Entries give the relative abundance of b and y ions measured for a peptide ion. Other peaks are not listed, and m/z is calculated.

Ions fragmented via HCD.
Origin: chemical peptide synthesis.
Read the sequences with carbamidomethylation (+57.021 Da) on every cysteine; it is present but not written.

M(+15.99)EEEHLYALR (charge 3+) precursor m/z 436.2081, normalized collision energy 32
175.119 25 y1
261.655 2 y4++
277.085 3 b2
288.203 15 y2
318.197 2 y5++
336.618 2 b5++
359.240 62 y3
386.727 24 y6++
406.128 3 b3
451.248 6 y7++
515.769 5 y8++
522.303 100 y4
535.170 11 b4
580.291 2 y9++
635.388 36 y5
672.229 2 b5
772.446 5 y6
901.489 1 y7

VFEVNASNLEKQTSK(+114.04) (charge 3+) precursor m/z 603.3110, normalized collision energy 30
247.144 100 b2
261.156 78 y1
348.188 62 y2
376.187 59 b3
449.235 26 y3
474.261 3 y7++
475.255 8 b4
531.283 5 y8++
574.799 12 y9++
577.294 10 y4
610.318 32 y10++
660.335 11 b6
667.339 44 y11++
705.389 38 y5
716.873 48 y12++
781.394 59 y13++
834.432 48 y6
854.929 35 y14++
947.516 28 y7
1061.559 34 y8
1148.591 43 y9
1219.628 17 y10
1333.671 12 y11

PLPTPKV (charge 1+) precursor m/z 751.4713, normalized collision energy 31
211.144 27 b2
246.181 7 y2
308.197 8 b3
343.234 100 y3
409.245 21 b4
444.282 9 y4
541.334 72 y5
634.392 4 b6
654.419 15 y6

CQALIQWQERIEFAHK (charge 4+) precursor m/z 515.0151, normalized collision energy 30
147.113 19 y1
284.172 13 y2
289.096 20 b2
355.209 2 y3
360.134 77 b3
450.756 2 y7++
473.218 90 b4
502.277 8 y4
515.277 69 y8++
579.307 36 y9++
586.302 25 b5
672.346 100 y10++
714.360 9 b6
736.376 29 y11++

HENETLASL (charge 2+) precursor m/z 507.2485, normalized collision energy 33
110.071 21 immonium H
132.102 60 y1
219.134 100 y2
255.601 1 b4++
267.109 30 b2
290.171 4 y3
306.125 10 b5++
362.667 2 b6++
381.152 11 b3
441.701 1 b8++
510.194 29 b4
611.242 57 b5
724.326 51 b6
795.363 28 b7
882.395 5 b8

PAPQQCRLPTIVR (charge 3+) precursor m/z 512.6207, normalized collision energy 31
169.097 11 b2
175.119 3 y1
507.797 2 y8++
571.827 9 y9++
585.372 4 y5
635.856 9 y10++
684.382 100 y11++
719.901 22 y12++

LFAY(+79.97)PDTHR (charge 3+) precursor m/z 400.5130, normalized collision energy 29
156.593 2 y2++
175.119 16 y1
207.116 5 y3++
261.160 5 b2
312.178 7 y2
313.156 26 y5++
332.197 1 b3
413.226 28 y3
434.671 11 y6++
470.190 10 y7++
528.253 10 y4
543.724 4 y8++
625.305 100 y5
868.335 12 y6
939.372 6 y7

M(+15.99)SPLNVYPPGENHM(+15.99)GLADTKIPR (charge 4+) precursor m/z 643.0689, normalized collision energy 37
175.119 20 y1
235.075 42 b2
257.179 4 y4++
272.172 74 y2
307.703 28 y5++
332.127 10 b3
385.256 52 y3
445.212 12 b4
513.351 23 y4
551.279 19 y15+++
559.254 45 b5
583.630 45 y16+++
614.398 94 y5
627.835 7 y11++
658.323 91 b6
684.856 7 y12++
729.425 30 y6
777.888 23 y14++
800.462 43 y7
821.386 10 b7
826.415 93 y15++
874.941 100 y16++
913.547 10 y8
956.473 10 y17++
970.568 59 y9
1072.513 10 b10
1117.603 12 y10
1554.769 4 y14
1651.822 3 y15

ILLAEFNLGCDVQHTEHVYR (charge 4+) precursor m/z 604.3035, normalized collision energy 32
175.119 7 y1
227.175 45 b2
338.182 8 y2
340.259 7 b3
411.297 2 b4
437.251 5 y3
471.233 7 y7++
481.886 3 y11+++
500.893 3 y12+++
535.262 4 y8++
538.588 1 y13+++
540.339 4 b5
574.310 12 y4
584.797 10 y9++
625.625 2 y15+++
642.310 14 y10++
687.408 2 b6
703.352 6 y5
722.325 22 y11++
750.836 100 y12++
801.451 5 b7
804.400 14 y6
807.378 32 y13++
864.400 24 y14++
937.934 19 y15++
941.459 16 y7
1002.455 10 y16++
1037.974 10 y17++
1069.517 8 y8
1168.586 3 y9
1283.613 2 y10
1500.665 2 y12

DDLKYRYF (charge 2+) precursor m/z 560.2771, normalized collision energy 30
166.086 4 y1
231.061 18 b2
329.150 5 y2
344.145 4 b3
388.708 23 y5++
396.206 10 b6++
445.250 76 y6++
472.240 1 b4
477.738 8 b7++
485.251 14 y3
502.764 25 y7++
635.304 2 b5
648.314 100 y4
776.409 53 y5
791.405 3 b6
889.493 9 y6

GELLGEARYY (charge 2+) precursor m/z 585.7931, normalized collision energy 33
182.081 4 y1
187.071 52 b2
300.155 55 b3
345.145 4 y2
413.239 2 b4
436.219 2 y7++
501.246 4 y3
572.283 29 y4
701.325 10 y5
758.347 100 y6
826.442 3 b8
871.431 38 y7
984.515 7 y8

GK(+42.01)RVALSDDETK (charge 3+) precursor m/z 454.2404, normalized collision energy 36
147.113 37 y1
192.621 22 b3++
228.134 14 b2
242.156 2 b4++
248.160 71 y2
277.674 6 b5++
377.203 14 y3
384.235 73 b3
483.304 36 b4
492.230 39 y4
554.341 100 b5
567.293 2 y10++
607.257 34 y5
667.425 16 b6
694.289 93 y6
807.373 21 y7
869.484 2 b8
878.410 5 y8
984.511 2 b9

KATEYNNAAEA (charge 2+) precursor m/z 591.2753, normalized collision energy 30
200.139 4 b2
219.098 25 y2
290.135 10 y3
301.187 8 b3
411.193 77 b7++
430.230 10 b4
446.712 71 b8++
482.230 10 b9++
593.293 13 b5
707.336 19 b6
821.379 69 b7
892.416 75 b8
963.453 100 b9
1092.496 10 b10